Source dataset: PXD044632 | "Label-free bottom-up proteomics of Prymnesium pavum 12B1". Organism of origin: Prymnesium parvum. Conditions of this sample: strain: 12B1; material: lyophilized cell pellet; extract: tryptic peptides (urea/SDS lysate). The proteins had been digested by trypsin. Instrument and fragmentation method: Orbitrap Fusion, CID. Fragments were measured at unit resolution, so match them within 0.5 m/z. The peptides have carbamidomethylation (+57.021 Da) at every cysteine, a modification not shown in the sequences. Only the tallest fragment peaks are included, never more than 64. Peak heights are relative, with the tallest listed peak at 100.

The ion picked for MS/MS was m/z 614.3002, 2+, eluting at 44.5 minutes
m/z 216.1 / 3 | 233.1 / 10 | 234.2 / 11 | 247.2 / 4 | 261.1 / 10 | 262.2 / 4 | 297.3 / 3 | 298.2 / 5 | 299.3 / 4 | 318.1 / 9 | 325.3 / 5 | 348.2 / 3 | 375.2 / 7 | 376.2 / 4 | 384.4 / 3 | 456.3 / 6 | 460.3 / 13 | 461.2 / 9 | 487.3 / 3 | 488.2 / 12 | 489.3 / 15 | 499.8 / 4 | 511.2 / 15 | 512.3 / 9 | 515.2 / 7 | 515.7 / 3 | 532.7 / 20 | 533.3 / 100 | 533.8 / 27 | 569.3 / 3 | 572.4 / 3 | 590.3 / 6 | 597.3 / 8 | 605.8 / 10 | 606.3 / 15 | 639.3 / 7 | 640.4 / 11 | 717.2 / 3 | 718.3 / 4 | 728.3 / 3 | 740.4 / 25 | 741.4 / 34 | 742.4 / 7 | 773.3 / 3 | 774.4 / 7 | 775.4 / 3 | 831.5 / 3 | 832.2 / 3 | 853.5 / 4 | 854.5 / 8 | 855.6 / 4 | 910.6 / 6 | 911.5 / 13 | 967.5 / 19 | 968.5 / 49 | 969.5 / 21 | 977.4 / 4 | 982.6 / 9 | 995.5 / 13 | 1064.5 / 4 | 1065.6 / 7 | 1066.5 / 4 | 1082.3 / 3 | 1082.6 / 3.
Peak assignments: {"234.2": "y2 +SK", "511.2": "y5 +GGY", "639.3": "y6 +Q", "740.4": "y7 +T", "853.5": "y8 +I", "967.5": "y10 +GG", "532.7": "y11++ +P", "261.1": "b2 +YP", "318.1": "b3 +G", "375.2": "b4 +G", "488.2": "b5 +I", "774.4": "b8 +TQG", "831.5": "b9 +G", "216.1": "y2-H2O", "977.4": "b10-NH3", "233.1": "a2", "460.3": "a5", "775.4": "b8 iso1"}
Shortlist: {"YPGGITQGGYSK": "99%"}
Formula: C55H82N14O18; Calculated mass: 1226.5932 Da; Share of listed intensity explained: 28%